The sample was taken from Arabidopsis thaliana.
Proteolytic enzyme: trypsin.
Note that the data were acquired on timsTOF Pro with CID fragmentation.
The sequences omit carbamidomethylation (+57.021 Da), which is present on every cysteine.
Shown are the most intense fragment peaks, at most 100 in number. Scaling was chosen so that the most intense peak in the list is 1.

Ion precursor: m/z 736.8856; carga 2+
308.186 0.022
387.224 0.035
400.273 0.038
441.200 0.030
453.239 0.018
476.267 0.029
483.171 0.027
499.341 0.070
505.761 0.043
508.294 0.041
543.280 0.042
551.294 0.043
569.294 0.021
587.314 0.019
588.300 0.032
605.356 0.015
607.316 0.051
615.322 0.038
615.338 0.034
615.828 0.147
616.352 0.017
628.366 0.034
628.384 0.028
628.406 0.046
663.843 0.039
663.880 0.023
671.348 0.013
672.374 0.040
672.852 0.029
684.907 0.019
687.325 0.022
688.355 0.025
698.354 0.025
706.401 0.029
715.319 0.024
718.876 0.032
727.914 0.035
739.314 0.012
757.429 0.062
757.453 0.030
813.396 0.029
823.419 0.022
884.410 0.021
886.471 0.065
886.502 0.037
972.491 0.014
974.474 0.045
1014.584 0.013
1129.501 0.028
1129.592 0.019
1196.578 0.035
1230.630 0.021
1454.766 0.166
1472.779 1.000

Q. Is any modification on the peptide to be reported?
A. No, none.

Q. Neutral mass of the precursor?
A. 1471.757 Da, from (m/z − 1.00728) × 2.

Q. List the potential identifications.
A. ELTDKEEEVRPK
Confidence in the match: very high

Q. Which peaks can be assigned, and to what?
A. 400.273: y3+, 499.341: y4+, 628.384: y5+, 757.429: y6+, 886.471: y7+, 1014.584: y8+, 1129.592: y9+, 1230.630: y10+, 615.828: y10++, 672.374: y11++, 587.314: b5+, 615.322: b10++, 663.843: b11++, 607.316: y10-NH3++, 441.200: b4-H2O+, 569.294: b5-H2O+, 698.354: b6-H2O+, 1472.779: precursor+

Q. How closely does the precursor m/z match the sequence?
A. Taking 736.8832 as the calculated m/z, the error equals +3.3 ppm.

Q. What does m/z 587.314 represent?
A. What appears at m/z 587.314 is b5+, namely the first 5 residues (ELTDK), charge 1+.

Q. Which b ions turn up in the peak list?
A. b5, b10 and b11.

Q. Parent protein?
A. NO-associated protein 1, chloroplastic/mitochondrial (NOA1, Q66GP9), residues 547 to 558 (other genes whose proteins hold it: 4).